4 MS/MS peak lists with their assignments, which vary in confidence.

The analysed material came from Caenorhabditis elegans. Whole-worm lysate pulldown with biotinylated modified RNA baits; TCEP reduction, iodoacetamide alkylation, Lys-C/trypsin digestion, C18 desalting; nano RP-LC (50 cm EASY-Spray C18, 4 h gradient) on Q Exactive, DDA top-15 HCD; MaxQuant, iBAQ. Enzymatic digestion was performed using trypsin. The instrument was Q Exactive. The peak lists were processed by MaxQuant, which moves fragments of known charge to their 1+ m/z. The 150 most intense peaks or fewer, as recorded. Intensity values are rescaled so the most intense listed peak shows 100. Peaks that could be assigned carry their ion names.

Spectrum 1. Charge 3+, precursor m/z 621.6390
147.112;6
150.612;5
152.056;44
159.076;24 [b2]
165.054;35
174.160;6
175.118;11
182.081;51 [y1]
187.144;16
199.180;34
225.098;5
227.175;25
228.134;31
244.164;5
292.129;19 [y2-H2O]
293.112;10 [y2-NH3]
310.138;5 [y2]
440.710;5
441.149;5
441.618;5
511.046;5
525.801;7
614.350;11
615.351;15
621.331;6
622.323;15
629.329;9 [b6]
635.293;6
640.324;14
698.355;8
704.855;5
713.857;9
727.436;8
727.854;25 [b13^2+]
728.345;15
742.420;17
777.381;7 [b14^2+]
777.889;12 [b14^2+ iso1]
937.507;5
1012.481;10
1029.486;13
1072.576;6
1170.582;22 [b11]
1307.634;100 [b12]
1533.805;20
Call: ASSIRNPESLDHFVQY, probability 0.90
Molecular formula: C82H123N23O27; Protein's organism: Caenorhabditis elegans

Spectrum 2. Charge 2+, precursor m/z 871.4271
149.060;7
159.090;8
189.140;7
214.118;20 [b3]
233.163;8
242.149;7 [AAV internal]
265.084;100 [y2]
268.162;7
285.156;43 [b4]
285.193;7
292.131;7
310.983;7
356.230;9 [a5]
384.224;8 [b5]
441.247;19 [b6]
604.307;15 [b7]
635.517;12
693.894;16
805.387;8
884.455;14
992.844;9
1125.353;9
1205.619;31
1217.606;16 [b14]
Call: AAAAVGYVGAGTVEFIMD, probability 0.90
Molecular formula: C78H120N18O25S; Protein's organism: Caenorhabditis elegans

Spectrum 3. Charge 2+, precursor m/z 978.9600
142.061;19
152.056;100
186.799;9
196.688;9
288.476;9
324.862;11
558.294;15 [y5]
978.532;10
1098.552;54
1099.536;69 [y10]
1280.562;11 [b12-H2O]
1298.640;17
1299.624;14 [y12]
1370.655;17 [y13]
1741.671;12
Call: EQTVEAAEPVDQ[+0.9840]TPTGQR, probability 0.50

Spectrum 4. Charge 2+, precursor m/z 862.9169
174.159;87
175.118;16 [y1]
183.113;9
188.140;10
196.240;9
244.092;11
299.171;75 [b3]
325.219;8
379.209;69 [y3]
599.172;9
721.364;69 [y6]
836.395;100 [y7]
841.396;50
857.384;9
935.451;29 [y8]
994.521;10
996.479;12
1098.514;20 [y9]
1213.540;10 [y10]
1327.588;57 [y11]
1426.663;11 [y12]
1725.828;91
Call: IGQVNDYVN[+0.9840]NLDFGR, probability 0.95
Molecular formula: C75H113N21O26; Protein's organism: Caenorhabditis elegans